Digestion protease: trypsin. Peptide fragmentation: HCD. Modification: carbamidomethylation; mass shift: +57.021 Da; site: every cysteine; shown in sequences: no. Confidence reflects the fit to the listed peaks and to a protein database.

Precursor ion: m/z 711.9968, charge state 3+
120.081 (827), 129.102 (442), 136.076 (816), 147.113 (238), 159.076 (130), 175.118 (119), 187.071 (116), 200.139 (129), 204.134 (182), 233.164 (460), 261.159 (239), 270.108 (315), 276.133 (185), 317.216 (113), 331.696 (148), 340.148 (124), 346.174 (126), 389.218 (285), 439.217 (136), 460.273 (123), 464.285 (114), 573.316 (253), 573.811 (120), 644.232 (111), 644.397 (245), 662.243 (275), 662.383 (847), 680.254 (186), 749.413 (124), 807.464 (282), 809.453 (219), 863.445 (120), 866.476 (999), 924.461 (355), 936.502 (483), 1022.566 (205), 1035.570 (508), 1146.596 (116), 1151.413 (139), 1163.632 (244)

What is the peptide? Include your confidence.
{"DATM(ox)SGTPGDYGVGFPTFLGK": 0.99}

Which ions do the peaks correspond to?
120.08 immonium F | 129.10 y1-H2O | 136.08 immonium Y | 147.11 y1 | 159.08 a2 | 187.07 b2 | 204.13 y2 | 233.16 int(FL-CO) | 261.16 int(FL) | 270.11 b3-H2O | 317.22 y3 | 331.70 y6(2+) | 346.17 int(FPT) | 464.29 y4 | 662.24 b7-H2O | 662.38 y6 | 680.25 b7 | 809.45 y7 | 866.48 y8 | 1022.57 y10

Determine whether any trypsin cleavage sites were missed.
The peptide contains none.